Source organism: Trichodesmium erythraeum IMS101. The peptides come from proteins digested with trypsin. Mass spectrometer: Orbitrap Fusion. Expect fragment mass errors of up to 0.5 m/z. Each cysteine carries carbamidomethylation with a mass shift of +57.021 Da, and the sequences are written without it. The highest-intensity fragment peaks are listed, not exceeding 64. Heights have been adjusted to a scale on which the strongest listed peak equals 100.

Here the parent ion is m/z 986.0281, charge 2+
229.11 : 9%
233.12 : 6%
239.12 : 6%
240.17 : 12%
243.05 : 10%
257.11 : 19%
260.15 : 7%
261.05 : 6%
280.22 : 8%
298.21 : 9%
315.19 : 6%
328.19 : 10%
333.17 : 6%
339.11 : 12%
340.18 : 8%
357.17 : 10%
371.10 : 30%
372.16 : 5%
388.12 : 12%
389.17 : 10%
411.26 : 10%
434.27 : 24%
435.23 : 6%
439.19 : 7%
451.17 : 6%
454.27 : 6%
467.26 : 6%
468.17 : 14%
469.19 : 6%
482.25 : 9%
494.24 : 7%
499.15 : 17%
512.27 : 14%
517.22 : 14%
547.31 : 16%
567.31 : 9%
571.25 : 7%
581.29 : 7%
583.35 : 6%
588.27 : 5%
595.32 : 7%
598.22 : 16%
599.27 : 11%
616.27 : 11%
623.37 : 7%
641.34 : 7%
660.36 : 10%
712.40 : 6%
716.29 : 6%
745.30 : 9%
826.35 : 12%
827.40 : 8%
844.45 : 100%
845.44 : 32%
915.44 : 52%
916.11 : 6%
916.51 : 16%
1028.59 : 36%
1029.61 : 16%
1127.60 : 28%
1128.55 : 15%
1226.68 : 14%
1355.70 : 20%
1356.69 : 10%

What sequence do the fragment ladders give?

The precursor sits at m/z 986.0281 with charge 2+, so the neutral mass is 1970.042 Da.

Reading the y ions from the C-terminus, with water plus a proton (19.018) as the start:
y 333.17: +314.15 = a gap consistent with K/Q + W
y 434.27: +101.10 = T
y 547.31: +113.04 = L/I
y 660.36: +113.05 = L/I
y 844.45: +184.09 = a gap consistent with A + L/I, or P + S
y 915.44: +70.99 = A
y 1028.59: +113.15 = L/I
y 1226.68: +198.09 = a gap consistent with P + T, or V + V
y 1355.70: +129.02 = E
Delta (MH+ - last y): 615.35 = unidentified residues

Take a proton (1.007) as the start and read the b series from the N-terminus:
b2 261.05: +260.04 = a gap consistent with E + M, or F + L/I, or L/I + M(+15.99), or P + Y
b3 389.17: +128.12 = K/Q
b4 517.22: +128.05 = K/Q
b5 616.27: +99.05 = V
b6 745.30: +129.03 = E

Sequence with mass gaps: [260.04 Da](K/Q)(K/Q)VE[198.09 Da]LA[184.09 Da]LLT[314.15 Da]. L stands for leucine or isoleucine, which have the same mass.

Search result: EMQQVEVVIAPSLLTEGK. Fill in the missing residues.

260.04 Da is EM, whose residues add up to 260.083.
198.09 Da is VV, whose residues add up to 198.137.
184.09 Da is PS, whose residues add up to 184.085.
314.15 Da is EGK, whose residues add up to 314.159.
Whole peptide: calculated 1970.039 Da, measured 1970.042.

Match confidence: confident
Peak assignments: 333.17 is y3 | 434.27 is y4 | 547.31 is y5 | 660.36 is y6 | 844.45 is y8 | 915.44 is y9 | 1028.59 is y10 | 1226.68 is y12 | 1355.70 is y13 | 261.05 is b2 | 389.17 is b3 | 517.22 is b4 | 616.27 is b5 | 745.30 is b6 | 315.19 is y3-H2O | 243.05 is b2-H2O | 371.10 is b3-H2O | 499.15 is b4-H2O | 598.22 is b5-H2O | 826.35 is b7-H2O | 233.12 is a2 | 588.27 is a5 | 1127.60 is b10 or y11 | 435.23 is y4 M+1 | 845.44 is y8 M+1 | 1029.61 is y10 M+1 | 1356.69 is y13 M+1